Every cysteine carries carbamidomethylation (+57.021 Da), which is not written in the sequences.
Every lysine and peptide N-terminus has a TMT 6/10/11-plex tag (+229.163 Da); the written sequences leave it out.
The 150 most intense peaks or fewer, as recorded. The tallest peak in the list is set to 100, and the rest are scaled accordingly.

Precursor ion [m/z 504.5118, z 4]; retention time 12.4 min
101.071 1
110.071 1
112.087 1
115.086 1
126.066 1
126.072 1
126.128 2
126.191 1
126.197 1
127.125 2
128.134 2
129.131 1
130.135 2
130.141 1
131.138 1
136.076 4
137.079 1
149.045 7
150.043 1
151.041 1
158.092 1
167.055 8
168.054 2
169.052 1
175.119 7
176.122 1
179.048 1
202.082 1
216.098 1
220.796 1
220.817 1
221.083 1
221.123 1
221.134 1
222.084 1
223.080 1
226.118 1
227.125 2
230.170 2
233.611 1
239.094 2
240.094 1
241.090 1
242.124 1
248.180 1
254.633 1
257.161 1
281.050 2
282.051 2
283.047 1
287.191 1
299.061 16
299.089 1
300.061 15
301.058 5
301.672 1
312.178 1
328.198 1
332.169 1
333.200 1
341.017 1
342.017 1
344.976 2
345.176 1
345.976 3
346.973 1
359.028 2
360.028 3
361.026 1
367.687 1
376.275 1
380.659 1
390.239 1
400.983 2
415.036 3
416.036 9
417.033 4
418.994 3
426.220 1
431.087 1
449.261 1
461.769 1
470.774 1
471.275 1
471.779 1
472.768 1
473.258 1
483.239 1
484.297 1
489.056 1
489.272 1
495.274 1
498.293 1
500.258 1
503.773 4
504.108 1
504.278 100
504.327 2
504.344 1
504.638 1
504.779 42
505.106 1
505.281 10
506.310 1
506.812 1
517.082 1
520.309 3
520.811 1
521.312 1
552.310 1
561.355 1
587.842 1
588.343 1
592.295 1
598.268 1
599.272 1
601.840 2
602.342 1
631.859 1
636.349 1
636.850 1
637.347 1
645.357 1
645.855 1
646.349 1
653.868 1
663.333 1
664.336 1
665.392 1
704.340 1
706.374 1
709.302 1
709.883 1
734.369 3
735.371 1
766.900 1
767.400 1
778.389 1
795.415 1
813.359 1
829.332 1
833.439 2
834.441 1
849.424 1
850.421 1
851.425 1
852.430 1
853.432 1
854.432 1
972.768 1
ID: ENRPITVYSQDGNHR (almost certain)
Mods: only the fixed ones
Chemical formula: C82[13C]4H136N27[15N]O28
Calculated mass: 2014.0183 Da
Mass error: -0.1 ppm
Cleavages seen: 10 of 14
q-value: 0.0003
Organism: Oceanidesulfovibrio marinus
Measured neutral mass: 2014.018 Da
Residues the ladder does not order: E1-N2, R3-T6
Assignments:
mz,ion
175.119,y1
312.178,y2
426.220,y3
483.239,y4
242.124,y4++
598.268,y5
813.359,y7
473.258,b2
470.774,b6++
520.309,b7++
601.840,b8++
645.357,b9++
766.900,b11++
795.415,b12++
158.092,y1-NH3
233.611,y4-NH3++
709.302,y6-NH3
461.769,b6-H2O++
636.349,b9-H2O++
500.258,precursor-NH3++++
101.071,immonium Q
110.071,immonium H
112.087,immonium R-NH3
136.076,immonium Y
230.170,intact tag
126.128,reporter ion
127.125,reporter ion
128.134,reporter ion
129.131,reporter ion
130.135,reporter ion
130.141,reporter ion
131.138,reporter ion
137.079,immonium Y isotope
176.122,y1 isotope
471.275,b6++ isotope
471.779,b6++ 2nd isotope
520.811,b7++ isotope
521.312,b7++ 2nd isotope
599.272,y5 isotope
602.342,b8++ isotope
636.850,b9-H2O++ isotope
637.347,b9-H2O++ 2nd isotope
645.855,b9++ isotope
767.400,b11++ isotope

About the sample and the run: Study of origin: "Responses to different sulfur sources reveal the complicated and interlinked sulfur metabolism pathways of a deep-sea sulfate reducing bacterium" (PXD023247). The analysed material came from Oceanidesulfovibrio marinus. Sample details: run type: fraction series; strain: CS1; material: cells. Protease: trypsin. Acquired on Q Exactive Plus with HCD.